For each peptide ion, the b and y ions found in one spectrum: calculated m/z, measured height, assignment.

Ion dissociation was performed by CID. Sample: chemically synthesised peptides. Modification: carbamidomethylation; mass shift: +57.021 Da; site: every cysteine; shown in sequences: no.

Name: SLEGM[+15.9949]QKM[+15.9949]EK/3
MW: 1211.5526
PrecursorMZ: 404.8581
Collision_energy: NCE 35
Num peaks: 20
147.113 1 y1
201.123 13 b2
212.099 1 y3^2
276.147 1 y4^2
276.155 1 y2
330.166 2 b3
340.176 1 y5^2
387.187 7 b4
395.692 4 b7^2
413.694 1 y6^2
423.191 1 y3
442.204 12 y7^2
469.210 1 b8^2
506.726 100 y8^2
533.731 2 b9^2
534.223 1 b5
563.268 4 y9^2
662.281 1 b6
679.344 1 y5
790.376 1 b7

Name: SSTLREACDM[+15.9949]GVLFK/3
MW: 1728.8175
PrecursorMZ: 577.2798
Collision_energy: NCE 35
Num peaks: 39
175.071 3 b2
204.136 1 y3^2
273.156 1 b5^2
276.119 2 b3
282.181 1 y5^2
294.181 8 y2
337.677 1 b6^2
355.699 6 y6^2
373.196 8 b7^2
389.203 2 b4
407.265 14 y3
413.212 6 y7^2
453.211 4 b8^2
493.228 12 y8^2
506.334 4 y4
510.724 5 b9^2
528.746 6 y9^2
545.304 11 b5
563.355 16 y5
584.242 1 b10^2
593.268 3 y10^2
612.753 2 b11^2
662.287 13 b12^2
671.318 22 y11^2
674.347 6 b6
710.391 10 y6
718.829 10 b13^2
727.860 31 y12^2
745.384 6 b7
778.384 100 y13^2
792.363 10 b14^2
821.900 3 y14^2
825.417 15 y7
905.415 2 b8
985.448 6 y8
1020.441 1 b9
1056.485 1 y9
1167.477 1 b10
1185.528 1 y10

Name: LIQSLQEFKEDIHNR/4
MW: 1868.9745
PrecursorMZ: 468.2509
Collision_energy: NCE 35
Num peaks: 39
175.119 1 y1
213.614 1 y3^2
218.782 1 y5^3
227.175 8 b2
270.156 8 y4^2
289.162 1 y2
304.495 1 y7^3
327.670 1 y5^2
353.517 1 y8^3
355.234 2 b3
392.191 1 y6^2
396.532 1 y9^3
426.221 1 y3
439.218 1 y10^3
442.266 1 b4
456.238 1 y7^2
476.913 1 y11^3
527.947 1 b13^3
529.773 1 y8^2
539.305 1 y4
548.609 100 y13^3
555.350 1 b5
565.962 1 b14^3
594.294 1 y9^2
608.832 4 b10^2
654.332 1 y5
658.323 1 y10^2
666.346 4 b11^2
683.409 1 b6
714.865 1 y11^2
722.888 1 b12^2
758.381 1 y12^2
783.374 1 y6
812.451 1 b7
822.410 1 y13^2
848.439 1 b14^2
959.520 1 b8
1087.615 1 b9
1331.684 1 b11

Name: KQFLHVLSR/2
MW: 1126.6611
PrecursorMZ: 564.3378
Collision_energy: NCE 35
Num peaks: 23
175.119 9 y1
257.161 6 b2
259.160 2 b4^2
262.151 7 y2
306.185 5 y5^2
327.690 2 b5^2
362.727 2 y6^2
375.235 18 y3
377.224 1 b6^2
404.229 5 b3
436.261 6 y7^2
474.303 25 y4
477.282 2 b8^2
500.290 51 y8^2
517.313 11 b4
611.362 56 y5
654.372 10 b5
724.446 39 y6
753.441 9 b6
866.525 6 b7
871.515 100 y7
953.557 14 b8
999.573 42 y8

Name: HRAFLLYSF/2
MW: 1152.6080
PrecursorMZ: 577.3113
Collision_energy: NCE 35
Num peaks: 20
166.086 3 y1
253.118 21 y2
256.640 1 b4^2
294.167 5 b2
313.182 2 b5^2
365.204 1 b3
369.724 11 b6^2
416.182 13 y3
451.256 55 b7^2
494.772 100 b8^2
512.273 7 b4
529.266 3 y4
625.357 15 b5
642.350 3 y5
738.441 40 b6
789.418 1 y6
860.455 2 y7
901.504 34 b7
988.536 5 b8
1016.556 1 y8

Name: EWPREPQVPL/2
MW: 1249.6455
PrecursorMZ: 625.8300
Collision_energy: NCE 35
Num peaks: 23
229.155 98 y2
316.129 13 b2
328.223 8 y3
398.193 5 b6^2
413.182 1 b3
419.743 1 y7^2
456.282 2 y4
462.222 4 b7^2
468.269 9 y8^2
511.756 21 b8^2
553.334 11 y5
560.283 50 b9^2
561.309 5 y9^2
569.283 11 b4
682.377 3 y6
698.326 7 b5
795.378 1 b6
838.478 2 y7
923.437 5 b7
935.531 38 y8
1022.505 100 b8
1119.558 1 b9
1121.610 1 y9

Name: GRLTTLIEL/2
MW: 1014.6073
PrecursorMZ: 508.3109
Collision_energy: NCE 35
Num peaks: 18
214.130 1 b2
261.145 21 y2
265.158 1 b5^2
321.700 1 b6^2
327.214 1 b3
374.229 9 y3
378.242 11 b7^2
442.764 100 b8^2
479.800 1 y8^2
487.313 2 y4
529.309 3 b5
588.360 2 y5
642.393 17 b6
689.408 1 y6
755.477 80 b7
802.492 1 y7
884.520 32 b8
958.593 1 y8

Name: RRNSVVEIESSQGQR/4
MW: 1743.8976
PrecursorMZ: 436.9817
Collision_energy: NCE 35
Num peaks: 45
143.089 1 b3^3
152.092 1 y2^2
157.108 1 b2^2
172.100 1 b4^3
175.119 6 y1
180.603 3 y3^2
205.122 1 b5^3
214.130 1 b3^2
238.145 1 b6^3
244.632 13 y4^2
257.646 1 b4^2
281.159 1 b7^3
288.148 15 y5^2
303.178 9 y2
307.180 1 b5^2
313.210 1 b2
318.854 3 b8^3
331.664 37 y6^2
356.714 2 b6^2
360.199 100 y3
361.868 56 b9^3
419.890 26 b11^3
421.236 19 b7^2
452.728 1 y8^2
477.778 49 b8^2
481.583 19 b13^3
488.258 47 y4
514.284 1 b4
517.249 1 y9^2
524.269 11 b14^3
530.273 1 y14^3
542.299 80 b9^2
575.290 12 y5
585.815 33 b10^2
613.353 1 b5
616.318 2 y11^2
629.331 30 b11^2
662.322 23 y6
693.360 7 b12^2
721.871 1 b13^2
791.364 1 y7
841.464 1 b7
904.448 1 y8
954.548 1 b8
1083.591 1 b9

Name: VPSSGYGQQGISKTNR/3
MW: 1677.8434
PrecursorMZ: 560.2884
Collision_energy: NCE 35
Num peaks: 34
175.119 1 y1
197.128 4 b2
284.160 2 b3
289.162 1 y2
303.172 2 y5^2
359.714 1 y6^2
371.193 3 b4
390.210 5 y3
428.214 2 b5
452.254 3 y8^2
516.283 3 y9^2
518.305 3 y4
544.794 10 y10^2
591.277 2 b6
605.337 12 y5
626.326 13 y11^2
645.328 1 b13^2
648.299 1 b7
654.836 19 y12^2
695.852 2 b14^2
698.352 32 y13^2
718.421 6 y6
741.868 100 y14^2
752.873 1 b15^2
775.442 5 y7
776.357 4 b8
790.395 31 y15^2
903.501 1 y8
904.416 1 b9
961.437 4 b10
1031.559 1 y9
1074.521 2 b11
1088.581 1 y10
1161.553 1 b12

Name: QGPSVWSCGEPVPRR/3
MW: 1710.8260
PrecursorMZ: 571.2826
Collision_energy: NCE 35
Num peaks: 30
166.114 1 y2^2
175.119 2 y1
186.087 1 b2
214.640 2 y3^2
264.174 1 y4^2
283.140 1 b3
312.701 9 y5^2
331.220 1 y2
370.172 1 b4
377.222 1 y6^2
428.273 5 y3
469.241 2 b5
485.748 6 y8^2
527.341 3 y4
529.264 21 y9^2
622.304 100 y10^2
624.394 4 y5
655.320 1 b6
671.838 15 y11^2
715.354 5 y12^2
742.352 2 b7
753.437 1 y6
763.880 50 y13^2
769.364 2 b14^2
792.391 5 y14^2
810.458 1 y7
902.383 1 b8
959.404 1 b9
1088.447 1 b10
1185.499 1 b11